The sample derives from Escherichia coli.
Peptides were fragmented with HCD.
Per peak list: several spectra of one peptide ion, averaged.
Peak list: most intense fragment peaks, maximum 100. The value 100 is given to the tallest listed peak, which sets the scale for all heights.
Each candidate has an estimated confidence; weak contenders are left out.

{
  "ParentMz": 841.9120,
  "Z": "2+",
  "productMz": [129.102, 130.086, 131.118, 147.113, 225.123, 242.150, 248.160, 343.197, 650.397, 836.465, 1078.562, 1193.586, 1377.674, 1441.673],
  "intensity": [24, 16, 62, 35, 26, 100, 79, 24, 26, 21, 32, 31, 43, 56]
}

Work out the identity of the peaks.
| m/z | ion |
|---|---|
| 242.150 | b2 |
| 248.160 | y2 |
| 1441.673 | y12 |
| 1377.674 | y12-CH4SO |
| 147.113 | y1 |
| 1078.562 | y9 |
| 1193.586 | y10 |
| 650.397 | y5 |
| 225.123 | b2-NH3 |
| 343.197 | b3 |
| 129.102 | y1-H2O |
| 836.465 | y7 |
| 130.086 | y1-NH3 |

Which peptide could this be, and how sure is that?
IQTM[Oxidation]DNQADRFVTK [0.99]

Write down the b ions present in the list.
b2 and b3.

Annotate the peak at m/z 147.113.
Identity of m/z 147.113: y1 - the last residue (K), charge 1+.